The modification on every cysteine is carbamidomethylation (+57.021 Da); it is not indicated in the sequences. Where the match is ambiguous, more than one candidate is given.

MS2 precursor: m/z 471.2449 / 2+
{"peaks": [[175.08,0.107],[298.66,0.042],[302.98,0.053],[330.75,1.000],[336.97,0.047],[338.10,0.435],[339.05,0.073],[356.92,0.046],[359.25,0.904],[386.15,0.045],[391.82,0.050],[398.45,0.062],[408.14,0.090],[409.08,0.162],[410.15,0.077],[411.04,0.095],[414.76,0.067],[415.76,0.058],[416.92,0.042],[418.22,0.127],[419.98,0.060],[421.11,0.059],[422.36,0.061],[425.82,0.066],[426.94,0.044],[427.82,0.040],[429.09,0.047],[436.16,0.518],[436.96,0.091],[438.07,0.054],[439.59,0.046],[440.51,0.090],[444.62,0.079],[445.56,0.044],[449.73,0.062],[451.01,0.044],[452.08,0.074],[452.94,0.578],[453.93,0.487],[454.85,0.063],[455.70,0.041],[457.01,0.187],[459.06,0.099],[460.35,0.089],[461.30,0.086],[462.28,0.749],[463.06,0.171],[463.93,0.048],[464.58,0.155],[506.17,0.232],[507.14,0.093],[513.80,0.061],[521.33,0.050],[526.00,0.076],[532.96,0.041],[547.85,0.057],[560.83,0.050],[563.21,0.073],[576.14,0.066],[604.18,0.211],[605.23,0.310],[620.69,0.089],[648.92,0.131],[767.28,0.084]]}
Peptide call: [Gln->pyro-Glu]-QLGPGPAYR, 99%
PTMs: cyclisation to pyroglutamate on the N-terminus | Formula: C43H64N12O12 | Monoisotopic mass: 940.4767 Da | Mass error: -1.5 ppm | Matched intensity: 51% | Bonds covered: 7 of 8 | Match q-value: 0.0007 | Order taken from the database: Q1-L2
Labelled peaks:
- y1, 175.08
- y6^2, 330.75
- y2, 338.10
- y7^2, 359.25
- a5, 408.14
- y3, 409.08
- b5-H2O, 418.22
- b5, 436.16
- precursor-H2O^2, 462.28
- y4, 506.17
- y4 M+1, 507.14
- y5, 563.21
- b7, 604.18
- b8, 767.28

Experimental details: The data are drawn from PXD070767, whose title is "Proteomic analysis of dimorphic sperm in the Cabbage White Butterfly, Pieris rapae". The sample comes from Pieris rapae rapae. The sample: health: wild-caught adult male. enzyme=trypsin. Data were collected with CID fragmentation on Orbitrap Fusion Lumos. Fragment masses are of low resolution, good to about 0.5 m/z.